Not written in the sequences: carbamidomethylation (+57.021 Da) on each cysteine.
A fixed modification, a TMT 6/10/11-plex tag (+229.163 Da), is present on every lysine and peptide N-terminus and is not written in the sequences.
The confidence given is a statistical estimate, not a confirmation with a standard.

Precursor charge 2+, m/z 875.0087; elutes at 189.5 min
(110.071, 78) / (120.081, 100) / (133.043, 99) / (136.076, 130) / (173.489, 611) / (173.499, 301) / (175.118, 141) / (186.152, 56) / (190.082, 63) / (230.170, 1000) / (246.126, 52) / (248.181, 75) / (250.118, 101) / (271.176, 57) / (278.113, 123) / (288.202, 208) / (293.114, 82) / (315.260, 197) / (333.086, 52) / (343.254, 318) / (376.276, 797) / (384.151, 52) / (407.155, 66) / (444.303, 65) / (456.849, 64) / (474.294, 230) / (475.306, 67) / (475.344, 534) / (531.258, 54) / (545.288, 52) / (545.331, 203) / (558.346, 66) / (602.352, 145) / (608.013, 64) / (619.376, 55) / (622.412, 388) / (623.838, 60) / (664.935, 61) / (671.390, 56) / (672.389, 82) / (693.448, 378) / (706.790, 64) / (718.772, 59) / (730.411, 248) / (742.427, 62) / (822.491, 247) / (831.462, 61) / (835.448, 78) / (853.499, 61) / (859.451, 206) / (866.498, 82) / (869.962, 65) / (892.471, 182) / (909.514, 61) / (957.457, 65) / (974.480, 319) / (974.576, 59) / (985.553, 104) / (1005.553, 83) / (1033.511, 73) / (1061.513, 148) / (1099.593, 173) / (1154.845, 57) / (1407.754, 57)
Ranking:
1. ITNNYGLLTLEIR | 0.99
Molecular formula: C76[13C]4H134N19[15N]O23; Explained intensity: 27%; Order not shown by the fragments: L8-E11
Explained peaks: immonium Y (136.076) | y1 (175.118) | tag ion (230.170) | y2-NH3 (271.176) | y2 (288.202) | a1 (315.260) | b1 (343.254) | b2 (444.303) | b3 (558.346) | b4 (672.389) | b5 (835.448) | precursor-NH3++ (866.498) | b6 (892.471) | b7 (1005.553)

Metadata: The sample was obtained from Sus scrofa domesticus. The sample: strain: Large White; material: myocardial tissue. Enzyme: trypsin. Mass spectrometer Orbitrap Fusion, fragmentation HCD.